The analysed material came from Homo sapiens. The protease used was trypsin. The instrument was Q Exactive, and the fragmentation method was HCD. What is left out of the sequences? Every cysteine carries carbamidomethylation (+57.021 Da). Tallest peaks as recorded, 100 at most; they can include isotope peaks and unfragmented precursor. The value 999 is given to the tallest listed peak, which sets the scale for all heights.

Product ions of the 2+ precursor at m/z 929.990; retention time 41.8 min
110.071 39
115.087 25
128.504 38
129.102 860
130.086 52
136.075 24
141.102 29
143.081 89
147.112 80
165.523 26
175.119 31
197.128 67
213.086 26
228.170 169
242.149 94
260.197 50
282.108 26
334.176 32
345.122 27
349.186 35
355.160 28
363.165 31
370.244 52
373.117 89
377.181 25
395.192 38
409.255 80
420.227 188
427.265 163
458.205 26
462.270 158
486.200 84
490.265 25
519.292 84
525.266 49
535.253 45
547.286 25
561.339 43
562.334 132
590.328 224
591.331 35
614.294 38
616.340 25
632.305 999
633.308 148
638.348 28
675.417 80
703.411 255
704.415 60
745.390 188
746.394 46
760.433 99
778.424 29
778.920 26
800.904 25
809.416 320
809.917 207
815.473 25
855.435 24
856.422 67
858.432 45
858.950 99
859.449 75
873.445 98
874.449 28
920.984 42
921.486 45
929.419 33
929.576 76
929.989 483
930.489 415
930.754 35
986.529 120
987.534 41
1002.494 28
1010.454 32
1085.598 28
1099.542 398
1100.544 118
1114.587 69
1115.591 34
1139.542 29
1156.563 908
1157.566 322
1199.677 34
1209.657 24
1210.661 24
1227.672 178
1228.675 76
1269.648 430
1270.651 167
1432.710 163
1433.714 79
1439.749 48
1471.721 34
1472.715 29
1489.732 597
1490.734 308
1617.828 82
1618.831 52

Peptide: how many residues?
Residue count: 17.

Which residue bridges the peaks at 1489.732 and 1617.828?
Gap: 128.096 | Match: lysine (K) | Residue mass: 128.095

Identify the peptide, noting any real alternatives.
AAVKGYLGPEQLPDCLK [confident, 99%]

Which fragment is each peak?
115.087 -> a2 | 129.102 -> y1-H2O | 130.086 -> y1-NH3 | 136.075 -> Y immonium | 143.081 -> b2 | 147.112 -> y1 | 213.086 -> int(PD) | 228.170 -> int(VK) | 242.149 -> b3 | 260.197 -> y2 | 334.176 -> int(GYL) | 349.186 -> int(KGY) | 355.160 -> int(PEQ) | 370.244 -> b4 | 373.117 -> int(PDC) | 409.255 -> b5-H2O | 420.227 -> y3 | 427.265 -> b5 | 462.270 -> int(KGYL) | 486.200 -> int(LPDC) | 535.253 -> y4 | 562.334 -> a6 | 590.328 -> b6 | 591.331 -> b6 iso1 | 614.294 -> y5-H2O | 632.305 -> y5 | 633.308 -> y5 iso1 | 675.417 -> a7 | 703.411 -> b7 | 704.415 -> b7 iso1 | 745.390 -> y6 | 746.394 -> y6 iso1 | 760.433 -> b8 | 800.904 -> y14-NH3²⁺ | 809.416 -> y14²⁺ | 809.917 -> y14²⁺ iso1 | 855.435 -> y7-H2O | 856.422 -> y7-NH3 | 858.950 -> y15²⁺ | 859.449 -> y15²⁺ iso1 | 873.445 -> y7 | 874.449 -> y7 iso1 | 920.984 -> parent-H2O²⁺ | 921.486 -> parent-H2O²⁺ iso1 | 929.989 -> parent²⁺ | 930.489 -> parent²⁺ iso1 | 986.529 -> b10 | 987.534 -> b10 iso1 | 1002.494 -> y8 | 1099.542 -> y9 | 1100.544 -> y9 iso1 | 1114.587 -> b11 | 1115.591 -> b11 iso1 | 1139.542 -> y10-NH3 | 1156.563 -> y10 | 1157.566 -> y10 iso1 | 1199.677 -> a12 | 1209.657 -> b12-H2O | 1210.661 -> b12-H2O iso1 | 1227.672 -> b12 | 1228.675 -> b12 iso1 | 1269.648 -> y11 | 1270.651 -> y11 iso1 | 1432.710 -> y12 | 1433.714 -> y12 iso1 | 1439.749 -> b14 | 1471.721 -> y13-H2O | 1472.715 -> y13-H2O iso1 | 1489.732 -> y13 | 1490.734 -> y13 iso1 | 1617.828 -> y14 | 1618.831 -> y14 iso1

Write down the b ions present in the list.
b2, b3, b4, b5, b6, b7, b8, b10, b11, b12 and b14.

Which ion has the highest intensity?
m/z 632.305 is labelled y5, which refers to the last 5 residues (PDCLK), charge 1+.

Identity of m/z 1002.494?
m/z 1002.494 corresponds to y8, i.e. the last 8 residues (EQLPDCLK), charge 1+.

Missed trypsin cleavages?
n = 1; after K4.